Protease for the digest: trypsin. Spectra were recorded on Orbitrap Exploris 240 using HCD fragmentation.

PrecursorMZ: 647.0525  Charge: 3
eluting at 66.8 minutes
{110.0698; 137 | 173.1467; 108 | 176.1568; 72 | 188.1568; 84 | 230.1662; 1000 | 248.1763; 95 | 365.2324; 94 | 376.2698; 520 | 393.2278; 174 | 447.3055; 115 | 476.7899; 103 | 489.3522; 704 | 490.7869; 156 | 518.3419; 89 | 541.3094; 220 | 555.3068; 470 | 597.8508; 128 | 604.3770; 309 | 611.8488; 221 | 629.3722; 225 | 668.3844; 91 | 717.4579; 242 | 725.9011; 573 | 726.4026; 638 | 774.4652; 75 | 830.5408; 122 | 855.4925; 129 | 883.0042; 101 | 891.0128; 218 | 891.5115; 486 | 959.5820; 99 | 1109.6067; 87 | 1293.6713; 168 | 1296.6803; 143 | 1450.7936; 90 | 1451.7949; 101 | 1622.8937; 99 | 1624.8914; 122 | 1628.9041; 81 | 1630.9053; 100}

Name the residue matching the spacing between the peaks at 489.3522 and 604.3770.
The two peaks differ by 115.0248; this matches aspartate (D), residue mass 115.0269.

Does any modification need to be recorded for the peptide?
Yes. To report: a TMT 6/10/11-plex tag on the N-terminus, a TMT 6/10/11-plex tag on K3 and a TMT 6/10/11-plex tag on K10.

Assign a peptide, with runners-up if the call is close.
(+229.16)-YTK(+229.16)EELLDIK(+229.16)
How sure: 0.99
Lower-ranked matches: none in contention

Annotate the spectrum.
mz,ion
230.1662,intact tag
365.2324,a1
376.2698,y1
393.2278,b1
489.3522,y2
490.7869,b4++
555.3068,b5++
604.3770,y3
611.8488,b6++
668.3844,b7++
717.4579,y4
725.9011,b8++
726.4026,b8++ iso1
830.5408,y5
959.5820,y6
1109.6067,b5
1450.7936,b8
1451.7949,b8 iso1

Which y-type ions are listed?
y1, y2, y3, y4, y5 and y6.